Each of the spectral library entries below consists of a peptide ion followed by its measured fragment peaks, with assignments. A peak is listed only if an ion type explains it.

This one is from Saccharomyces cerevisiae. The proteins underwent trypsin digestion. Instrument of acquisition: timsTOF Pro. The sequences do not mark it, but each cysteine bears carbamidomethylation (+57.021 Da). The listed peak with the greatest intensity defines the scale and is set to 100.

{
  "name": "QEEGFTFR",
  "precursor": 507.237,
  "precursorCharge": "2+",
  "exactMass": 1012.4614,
  "ms2": [[627.320, 100.0, "y5"], [423.233, 47.2, "y3"], [756.365, 43.6, "y6"], [885.397, 25.0, "y7"], [427.147, 20.4, "b4-NH3"], [570.302, 13.0, "y4"]]
}
Certainty: 0.99

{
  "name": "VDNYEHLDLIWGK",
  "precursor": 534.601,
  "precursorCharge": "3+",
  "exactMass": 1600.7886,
  "ms2": [[1502.720, 100.0, "y12"], [1387.700, 39.7, "y11"], [981.549, 30.9, "y8"], [731.408, 17.8, "y6"], [1485.700, 16.0, "y12-NH3"], [1273.655, 14.6, "y10"], [390.213, 14.0, "y3"], [699.836, 11.9, "b11++"], [616.378, 9.4, "y5"], [844.492, 9.3, "y7"], [1092.584, 7.5, "y9-H2O"], [556.301, 6.5, "y9++ iso1"], [503.298, 5.3, "y4"], [555.800, 4.9, "y9++"], [230.078, 4.3, "internal DN"], [479.260, 4.2, "internal HLDL"]]
}
Certainty: 0.99

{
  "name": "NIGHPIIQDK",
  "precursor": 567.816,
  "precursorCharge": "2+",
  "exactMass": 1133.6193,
  "ms2": [[1134.622, 100.0, "p"], [713.417, 65.2, "y6"], [559.304, 17.4, "p-NH3++"], [422.214, 16.4, "b4"], [503.283, 14.2, "y4"], [907.497, 13.5, "y8"], [632.349, 9.6, "b6"], [372.186, 8.6, "y3-H2O"], [510.794, 8.4, "y9++"], [394.221, 6.4, "a4"], [390.197, 6.2, "y3"], [228.135, 5.8, "b2"], [373.169, 5.7, "y3-NH3"], [454.253, 5.6, "y8++"], [308.165, 4.9, "b6-NH3++"], [695.405, 4.4, "y6-H2O"], [728.407, 4.3, "b7-NH3"], [285.155, 4.0, "b3"], [486.259, 3.4, "y4-NH3"], [268.129, 3.4, "b3-NH3"], [405.224, 3.4, "internal IGHP"], [245.111, 3.1, "y2-NH3"], [262.138, 2.7, "y2"]]
}
Certainty: 0.99

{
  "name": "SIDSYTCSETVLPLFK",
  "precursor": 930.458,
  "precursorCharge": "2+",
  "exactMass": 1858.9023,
  "ms2": [[504.317, 100.0, "y4"], [1859.904, 97.2, "p"], [617.398, 62.9, "y5"], [548.235, 22.3, "b5-H2O"], [538.253, 13.8, "a5"], [316.150, 13.5, "b3"], [1457.737, 11.0, "y12"], [294.183, 10.8, "y2"], [667.291, 10.2, "b6"], [946.565, 7.9, "y8"], [407.268, 7.6, "y3"], [403.181, 7.5, "b4"], [566.248, 6.0, "b5"], [649.281, 6.0, "b6-H2O"], [817.517, 5.4, "y7"], [1033.578, 5.1, "y9"], [716.469, 4.3, "y6"], [896.342, 4.0, "b8-H2O"]]
}
Certainty: 0.99

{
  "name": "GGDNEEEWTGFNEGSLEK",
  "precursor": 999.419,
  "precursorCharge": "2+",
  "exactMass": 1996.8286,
  "ms2": [[1997.835, 100.0, "p"], [980.462, 6.2, "y9"], [533.292, 4.0, "y5"], [731.249, 3.8, "b7"], [602.199, 3.2, "b6"], [714.215, 3.0, "b7-NH3"], [776.376, 2.8, "y7"], [389.237, 2.7, "y3"], [713.236, 2.5, "b7-H2O"], [1082.519, 2.4, "y10 iso1"], [918.325, 2.3, "b8 iso1"], [1267.596, 2.3, "y11"], [899.313, 2.3, "b8-H2O"], [917.325, 2.2, "b8"], [1081.522, 2.1, "y10"], [1018.357, 1.7, "b9"], [473.157, 1.7, "b5"], [662.331, 1.6, "y6"], [258.147, 1.1, "y2-H2O"], [889.329, 1.1, "a8"], [1001.331, 1.1, "b9-NH3"], [923.446, 1.0, "y8"]]
}
Certainty: 0.99

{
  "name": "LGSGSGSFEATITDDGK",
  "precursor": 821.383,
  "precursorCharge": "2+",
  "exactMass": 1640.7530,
  "ms2": [[1641.756, 100.0, "p"], [535.232, 11.1, "y5"], [749.362, 5.0, "y7"], [1528.667, 3.5, "y16"], [736.334, 3.4, "y15++"], [648.318, 3.1, "y6"], [949.444, 3.1, "y9"], [441.205, 2.1, "b6-H2O"], [1453.645, 1.8, "y15-H2O"], [384.184, 1.7, "b5-H2O"], [755.831, 1.6, "y16-H2O++"], [693.317, 1.4, "b8"], [692.813, 1.4, "y14++"], [546.250, 1.4, "b7"], [319.161, 1.4, "y3"], [528.239, 1.3, "b7-H2O"], [434.184, 1.2, "y4"]]
}
Certainty: 0.99